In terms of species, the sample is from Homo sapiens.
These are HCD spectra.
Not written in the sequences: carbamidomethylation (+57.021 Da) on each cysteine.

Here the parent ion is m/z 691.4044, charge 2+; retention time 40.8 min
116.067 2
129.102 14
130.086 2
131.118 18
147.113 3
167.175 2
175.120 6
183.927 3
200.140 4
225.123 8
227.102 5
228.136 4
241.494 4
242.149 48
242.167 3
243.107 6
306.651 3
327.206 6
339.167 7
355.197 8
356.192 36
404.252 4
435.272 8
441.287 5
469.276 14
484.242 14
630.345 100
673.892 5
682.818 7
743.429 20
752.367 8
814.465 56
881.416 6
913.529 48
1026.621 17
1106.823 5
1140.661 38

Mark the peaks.
y1-H2O 129.102
y1-NH3 130.086
y1 147.113
internal-NL-CO 200.140
b2-NH3 225.123
internal-PE 227.102
internal-NL 228.136
b2 242.149
internal-QN 243.107
b3-NH3 339.167
internal-PEK 355.197
b3 356.192
y3 404.252
b4 469.276
internal-PEKE 484.242
y5 630.345
y6 743.429
y7 814.465
y8 913.529
y9 1026.621
y10 1140.661

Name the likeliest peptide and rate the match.
- LQNLVAIPEKEK - 0.99

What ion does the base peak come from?
For m/z 630.345, the assignment is y5: the last 5 residues (PEKEK), charge 1+.

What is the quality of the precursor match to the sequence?
The m/z should be 691.4061 in theory, so the error is -2.5 ppm.

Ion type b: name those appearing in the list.
b2, b3 and b4.

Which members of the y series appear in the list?
y1, y3, y5, y6, y7, y8, y9 and y10.